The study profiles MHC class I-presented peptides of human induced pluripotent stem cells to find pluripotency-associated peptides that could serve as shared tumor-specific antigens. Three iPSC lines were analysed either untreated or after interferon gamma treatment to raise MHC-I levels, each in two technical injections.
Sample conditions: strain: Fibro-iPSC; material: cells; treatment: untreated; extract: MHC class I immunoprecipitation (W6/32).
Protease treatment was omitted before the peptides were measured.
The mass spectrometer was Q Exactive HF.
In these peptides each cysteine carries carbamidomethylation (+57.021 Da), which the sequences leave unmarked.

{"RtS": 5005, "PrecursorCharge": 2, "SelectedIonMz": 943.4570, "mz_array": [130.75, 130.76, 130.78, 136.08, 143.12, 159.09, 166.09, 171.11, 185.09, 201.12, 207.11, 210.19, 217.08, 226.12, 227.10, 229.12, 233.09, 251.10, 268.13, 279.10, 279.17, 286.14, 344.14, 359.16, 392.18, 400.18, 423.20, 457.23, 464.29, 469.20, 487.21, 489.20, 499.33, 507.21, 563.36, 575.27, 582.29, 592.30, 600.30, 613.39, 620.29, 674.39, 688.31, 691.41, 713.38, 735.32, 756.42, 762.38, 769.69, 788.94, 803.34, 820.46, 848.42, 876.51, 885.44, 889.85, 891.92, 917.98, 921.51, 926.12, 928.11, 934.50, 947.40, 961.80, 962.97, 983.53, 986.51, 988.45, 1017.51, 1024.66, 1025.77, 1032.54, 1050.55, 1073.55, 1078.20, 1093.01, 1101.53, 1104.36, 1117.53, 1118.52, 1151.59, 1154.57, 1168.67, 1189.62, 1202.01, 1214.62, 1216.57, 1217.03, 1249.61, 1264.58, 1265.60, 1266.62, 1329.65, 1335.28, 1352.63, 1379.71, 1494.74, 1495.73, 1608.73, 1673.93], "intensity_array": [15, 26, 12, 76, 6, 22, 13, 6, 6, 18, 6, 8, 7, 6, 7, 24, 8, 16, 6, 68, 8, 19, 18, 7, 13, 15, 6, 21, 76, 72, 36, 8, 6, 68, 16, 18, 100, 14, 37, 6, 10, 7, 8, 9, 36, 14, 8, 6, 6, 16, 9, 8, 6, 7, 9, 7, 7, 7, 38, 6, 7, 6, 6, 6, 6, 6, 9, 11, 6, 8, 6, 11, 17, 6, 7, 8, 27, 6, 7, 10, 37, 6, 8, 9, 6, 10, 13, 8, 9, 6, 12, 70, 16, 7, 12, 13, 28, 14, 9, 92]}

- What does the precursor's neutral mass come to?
  Taking the proton mass 1.00728 off the m/z and then multiplying by 2 gives 1884.899 Da.

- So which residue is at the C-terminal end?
  F, phenylalanine.

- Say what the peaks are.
  Y immonium	136.08
y1	166.09
a2	251.10
b2	279.10
y2	279.17
int DID	344.14
int TEQ	359.16
b3	392.18
int DIDL	457.23
y4	464.29
b4-H2O	489.20
b4	507.21
y5	563.36
a5	592.30
b5	620.29
y6-NH3	674.39
y6	691.41
b6	735.32
y7	820.46
y8	921.51
b8-H2O	947.40
y9-H2O	1032.54
y9	1050.55
y10	1151.59
y11-NH3	1249.61
y11	1266.62
y12	1379.71
y13	1494.74

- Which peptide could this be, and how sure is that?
  YDIDLDTETEQVKGLF, near certain, 99%